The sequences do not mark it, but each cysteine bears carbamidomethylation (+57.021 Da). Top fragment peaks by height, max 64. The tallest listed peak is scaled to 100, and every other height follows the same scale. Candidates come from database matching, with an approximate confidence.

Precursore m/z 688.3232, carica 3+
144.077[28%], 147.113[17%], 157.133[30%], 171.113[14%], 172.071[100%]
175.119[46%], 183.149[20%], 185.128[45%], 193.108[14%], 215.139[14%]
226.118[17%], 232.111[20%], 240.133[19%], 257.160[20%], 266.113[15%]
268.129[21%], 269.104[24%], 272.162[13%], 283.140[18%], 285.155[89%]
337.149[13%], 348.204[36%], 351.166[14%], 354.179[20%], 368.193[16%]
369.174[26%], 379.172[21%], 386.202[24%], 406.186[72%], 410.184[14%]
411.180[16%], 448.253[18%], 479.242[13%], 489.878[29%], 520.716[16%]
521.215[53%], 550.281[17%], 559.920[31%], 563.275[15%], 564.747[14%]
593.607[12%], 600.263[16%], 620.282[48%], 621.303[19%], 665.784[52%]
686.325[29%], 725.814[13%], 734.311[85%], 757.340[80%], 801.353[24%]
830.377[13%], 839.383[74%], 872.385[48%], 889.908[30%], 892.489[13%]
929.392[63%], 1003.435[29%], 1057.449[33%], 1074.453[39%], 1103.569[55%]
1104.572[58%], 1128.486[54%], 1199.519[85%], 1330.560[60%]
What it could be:
1. NGLTPLHMAAQGDHVDCAR 0.99
Formula: C84H135N29O28S2
Protein match: Ankyrin (DPMN_032706, A0A9D4RKC4)
Position in protein: 309-327
Protein's organism: Dreissena polymorpha
Neutral mass: 2061.948 Da
Residues whose order the peaks leave open: N1-G2, P5-L6, G12-D13, C17-A18
Ion assignments: 144.08 = a2+; 171.11 = GL internal; 172.07 = b2+; 175.12 = y1+; 215.14 = LT internal; 257.16 = a3+; 268.13 = b3-NH3+; 269.10 = HM internal; 272.16 = GLT internal; 285.16 = b3+; 348.20 = PLH internal; 368.19 = b4-H2O+; 369.17 = b4-NH3+; 379.17 = y6++; 386.20 = b4+; 406.19 = y3+; 411.18 = HMAA internal; 479.24 = PLHM internal; 520.72 = y9-NH3++; 521.22 = y4+; 550.28 = PLHMA internal; 564.75 = y10++; 593.61 = y16+++; 600.26 = y11++; 620.28 = y5+; 665.78 = y12++; 734.31 = y13++; 757.34 = y6+; 830.38 = y15-H2O++; 839.38 = y15++; 889.91 = y16++; 929.39 = y8+; 1057.45 = y9+; 1128.49 = y10+; 1199.52 = y11+; 1330.56 = y12+

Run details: Sampled organism(s): Dreissena polymorpha. Proteogenomic study of zebra mussel hemolymph combining RNA-seq-derived protein databases with shotgun proteomics to discover immune proteins in hemocytes and plasma. Four hemolymph-derived protein samples were analysed. The digesting enzyme was trypsin. Instrument | Q Exactive.